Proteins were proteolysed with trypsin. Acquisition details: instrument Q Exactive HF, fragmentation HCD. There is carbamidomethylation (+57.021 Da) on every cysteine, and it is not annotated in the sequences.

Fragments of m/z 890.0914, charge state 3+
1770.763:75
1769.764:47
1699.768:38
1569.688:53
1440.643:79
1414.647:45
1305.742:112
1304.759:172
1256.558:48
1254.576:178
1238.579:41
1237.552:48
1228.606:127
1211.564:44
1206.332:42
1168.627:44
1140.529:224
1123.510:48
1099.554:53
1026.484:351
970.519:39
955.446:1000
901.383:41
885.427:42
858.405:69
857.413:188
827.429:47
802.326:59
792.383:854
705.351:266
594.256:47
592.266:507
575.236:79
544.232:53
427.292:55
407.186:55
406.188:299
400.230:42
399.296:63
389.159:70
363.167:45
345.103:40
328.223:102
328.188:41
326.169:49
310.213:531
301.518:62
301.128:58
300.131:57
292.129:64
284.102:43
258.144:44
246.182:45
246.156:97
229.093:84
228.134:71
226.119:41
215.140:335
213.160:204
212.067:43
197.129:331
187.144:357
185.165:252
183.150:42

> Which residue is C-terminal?
R (arginine).

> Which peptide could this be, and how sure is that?
LTLVDNDKAEEWNNAYSLWCAR 0.99

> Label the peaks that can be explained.
185.165,int(LV-CO)
187.144,a2
197.129,b2-H2O
213.160,int(LV)
215.140,b2
229.093,int(NN)
246.156,y2
300.131,int(NNA)
301.128,int(WN)
310.213,b3-H2O
328.188,int(LVD)
328.223,b3
345.103,int(DND)
389.159,y3-NH3
399.296,a4
406.188,y3
427.292,b4
575.236,y4-NH3
592.266,y4
705.351,y5
792.383,y6
857.413,b15++
955.446,y7
970.519,b9
1026.484,y8
1099.554,b10
1123.510,y9-NH3
1140.529,y9
1228.606,b11
1237.552,y10-NH3
1254.576,y10
1440.643,y11
1569.688,y12
1769.764,y14
1770.763,y14 M+1

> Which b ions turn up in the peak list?
b2, b3, b4, b9, b10, b11 and b15.

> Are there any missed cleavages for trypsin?
Missed cleavages: 1; C-terminal to K8.

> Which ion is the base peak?
The peak at m/z 955.446 is y7: the last 7 residues (YSLWCAR), charge 1+.